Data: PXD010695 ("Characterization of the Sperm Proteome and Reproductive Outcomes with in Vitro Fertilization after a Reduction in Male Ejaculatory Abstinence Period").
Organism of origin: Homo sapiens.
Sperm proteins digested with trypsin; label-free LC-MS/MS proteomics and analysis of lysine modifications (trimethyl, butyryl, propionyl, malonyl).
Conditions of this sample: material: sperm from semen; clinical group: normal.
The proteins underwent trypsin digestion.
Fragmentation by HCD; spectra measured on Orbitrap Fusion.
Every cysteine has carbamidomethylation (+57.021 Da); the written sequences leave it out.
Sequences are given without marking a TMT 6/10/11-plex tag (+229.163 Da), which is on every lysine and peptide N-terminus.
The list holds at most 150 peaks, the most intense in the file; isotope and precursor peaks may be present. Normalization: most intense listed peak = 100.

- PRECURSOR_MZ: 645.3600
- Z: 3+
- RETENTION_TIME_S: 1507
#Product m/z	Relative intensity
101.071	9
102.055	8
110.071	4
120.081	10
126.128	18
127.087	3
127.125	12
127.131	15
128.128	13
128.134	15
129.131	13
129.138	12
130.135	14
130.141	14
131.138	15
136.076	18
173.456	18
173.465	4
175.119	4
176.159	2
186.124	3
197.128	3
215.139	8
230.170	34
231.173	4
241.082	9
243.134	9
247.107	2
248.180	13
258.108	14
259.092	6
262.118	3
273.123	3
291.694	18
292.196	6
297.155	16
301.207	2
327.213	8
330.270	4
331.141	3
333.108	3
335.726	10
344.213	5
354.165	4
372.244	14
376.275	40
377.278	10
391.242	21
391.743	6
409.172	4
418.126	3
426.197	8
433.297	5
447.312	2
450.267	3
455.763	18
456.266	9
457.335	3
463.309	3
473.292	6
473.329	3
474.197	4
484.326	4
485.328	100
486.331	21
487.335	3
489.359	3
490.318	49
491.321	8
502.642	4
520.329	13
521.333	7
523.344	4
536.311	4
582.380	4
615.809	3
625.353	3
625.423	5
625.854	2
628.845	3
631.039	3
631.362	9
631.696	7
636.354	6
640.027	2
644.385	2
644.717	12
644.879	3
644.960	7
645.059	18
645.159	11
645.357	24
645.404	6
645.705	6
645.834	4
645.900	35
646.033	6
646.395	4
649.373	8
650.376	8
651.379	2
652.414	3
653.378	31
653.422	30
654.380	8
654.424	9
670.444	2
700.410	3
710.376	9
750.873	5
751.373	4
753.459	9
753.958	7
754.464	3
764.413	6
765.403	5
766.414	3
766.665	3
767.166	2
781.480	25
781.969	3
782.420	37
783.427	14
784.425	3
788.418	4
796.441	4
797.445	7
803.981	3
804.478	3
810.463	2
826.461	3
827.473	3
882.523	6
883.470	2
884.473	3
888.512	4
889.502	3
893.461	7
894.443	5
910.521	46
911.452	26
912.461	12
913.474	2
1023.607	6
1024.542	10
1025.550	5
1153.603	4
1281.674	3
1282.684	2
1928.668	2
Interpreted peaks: y1 +K 376.275 | y2 +N 490.318 | y3 +Y 653.378 | y4 +E 782.420 | y5 +E 911.452 | y6 +L 1024.542 | y7 +E 1153.603 | b1 +A 301.207 | b2 +A 372.244 | b3 +L 485.328 | b4 +P 582.380 | b5 +A 653.422 | b6 +Q 781.480 | b7 +E 910.521 | b8 +L 1023.607 | b10 +EE 1281.674 | y2-NH3 473.292 | y3-NH3 636.354 | y4-H2O 764.413 | y4-NH3 765.403 | y5-H2O 893.461 | y5-NH3 894.443 | a3 457.335 | a5 625.423 | a7 882.523 | prec+++ 645.357 | int EL-CO 215.139 | int EE-H2O 241.082 | int EL 243.134 | int QE 258.108 | int EE 259.092 | int PAQ 297.155 | int PAQE 426.197 | Q immonium 101.071 | E immonium 102.055 | Y immonium 136.076 | cleaved tag 230.170 | reporter ion 126.128 | reporter ion 127.125 | reporter ion 127.131 | reporter ion 128.128 | reporter ion 128.134 | reporter ion 129.131 | reporter ion 129.138 | reporter ion 130.135 | reporter ion 130.141 | reporter ion 131.138 | cleaved tag isotope 231.173 | y1 isotope 377.278 | b3 isotope 486.331 | b3 2nd isotope 487.335 | y2 isotope 491.321 | y3 isotope 654.380 | b5 isotope 654.424 | y4 isotope 783.427 | y4 2nd isotope 784.425 | y5 isotope 912.461 | y6 isotope 1025.550 | b10 isotope 1282.684
Candidate: AALPAQELEEYNK - confident, 99%
Modified residues: only the fixed ones | Formula: C81[13C]8H142N18[15N]2O27 | Theoretical neutral mass: 1933.0562 Da | Explained intensity: 63% | Bonds covered: 12 of 12 | Protein: Angiotensin-converting enzyme (ACE, P12821) | Organism: Homo sapiens | Order not fixed by the main ion series: none